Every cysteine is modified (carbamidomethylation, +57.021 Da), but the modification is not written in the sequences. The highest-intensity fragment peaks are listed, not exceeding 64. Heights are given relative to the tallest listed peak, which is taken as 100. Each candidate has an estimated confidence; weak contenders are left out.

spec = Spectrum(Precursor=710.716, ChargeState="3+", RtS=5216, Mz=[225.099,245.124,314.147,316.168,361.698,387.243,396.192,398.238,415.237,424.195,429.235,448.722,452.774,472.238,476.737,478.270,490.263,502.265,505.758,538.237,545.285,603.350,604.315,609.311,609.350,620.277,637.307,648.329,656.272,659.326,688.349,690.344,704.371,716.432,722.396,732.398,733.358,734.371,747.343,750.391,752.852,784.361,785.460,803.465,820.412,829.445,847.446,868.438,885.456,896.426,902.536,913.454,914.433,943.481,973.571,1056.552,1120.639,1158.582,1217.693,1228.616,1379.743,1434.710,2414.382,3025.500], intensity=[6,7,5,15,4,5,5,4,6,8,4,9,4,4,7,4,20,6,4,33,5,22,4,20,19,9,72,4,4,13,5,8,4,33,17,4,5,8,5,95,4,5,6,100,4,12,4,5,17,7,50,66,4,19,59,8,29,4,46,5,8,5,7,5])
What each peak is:
y4 490.263
y5 603.350
y6 716.432
y7 803.465
y8 902.536
y9 973.571
y10 1120.639
y11 1217.693
y11(2+) 609.350
b2 225.099
b4 424.195
b5 538.237
b6 637.307
b7 750.391
b8 913.454
b9(2+) 505.758
b11 1228.616
y7-H2O 785.460
b6-NH3 620.277
b7-NH3 733.358
b8-NH3 896.426
b8-NH3(2+) 448.722
a6 609.311
a7 722.396
a8 885.456
internal QAN 314.147
internal PFA 316.168
internal ANVL 398.238
internal PFAV 415.237
internal IESV 429.235
internal PFAVS 502.265
Shortlist:
1) SHQANVLYPFAVSLIESVR	99%
Molecular formula: C97H152N26O28
Cleavages seen: 13 of 18
Precursor neutral mass: 2129.126 Da
Residues whose order the peaks leave open: S1-H2, Q3-A4, E16-R19

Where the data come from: Organism(s): Adineta vaga. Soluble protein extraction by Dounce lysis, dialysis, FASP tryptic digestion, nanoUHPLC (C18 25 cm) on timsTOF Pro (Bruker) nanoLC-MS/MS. Sample details: material: whole animal soluble protein extract. Peptides were generated by digestion with trypsin. The experiment used timsTOF Pro as its mass spectrometer.